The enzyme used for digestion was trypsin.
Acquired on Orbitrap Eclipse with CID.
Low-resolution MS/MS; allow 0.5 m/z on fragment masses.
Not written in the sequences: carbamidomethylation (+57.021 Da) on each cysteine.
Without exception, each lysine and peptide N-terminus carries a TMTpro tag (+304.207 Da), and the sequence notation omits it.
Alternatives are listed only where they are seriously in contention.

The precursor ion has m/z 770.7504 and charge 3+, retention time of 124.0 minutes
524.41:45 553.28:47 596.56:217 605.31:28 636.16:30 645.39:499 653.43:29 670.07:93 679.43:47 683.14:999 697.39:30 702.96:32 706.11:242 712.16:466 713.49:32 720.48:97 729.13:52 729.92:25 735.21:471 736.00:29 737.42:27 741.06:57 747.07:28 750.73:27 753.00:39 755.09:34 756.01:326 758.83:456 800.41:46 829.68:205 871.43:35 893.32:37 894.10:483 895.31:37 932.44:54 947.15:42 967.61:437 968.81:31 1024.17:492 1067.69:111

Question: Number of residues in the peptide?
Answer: A total of 15 residues.

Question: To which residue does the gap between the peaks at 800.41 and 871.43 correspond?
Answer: The peaks are 71.02 apart, matching alanine (A) with residue mass 71.04.

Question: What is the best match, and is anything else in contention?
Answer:
#1 LTEEKETAFEFLSSA (confidence 99%)

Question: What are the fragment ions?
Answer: 524.41 -> y5; 653.43 -> y6; 670.07 -> b6++; 720.48 -> b7++; 756.01 -> b8++; 800.41 -> y7; 829.68 -> b9++; 871.43 -> y8; 894.10 -> b10++; 947.15 -> y14++; 967.61 -> b11++; 1024.17 -> b12++; 1067.69 -> b13++

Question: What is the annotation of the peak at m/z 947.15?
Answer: The m/z 947.15 peak is y14++, meaning the last 14 residues (TEEKETAFEFLSSA), charge 2+.

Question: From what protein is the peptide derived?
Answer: Malate dehydrogenase, cytoplasmic (Mdh1, P14152), residues 320 to 334.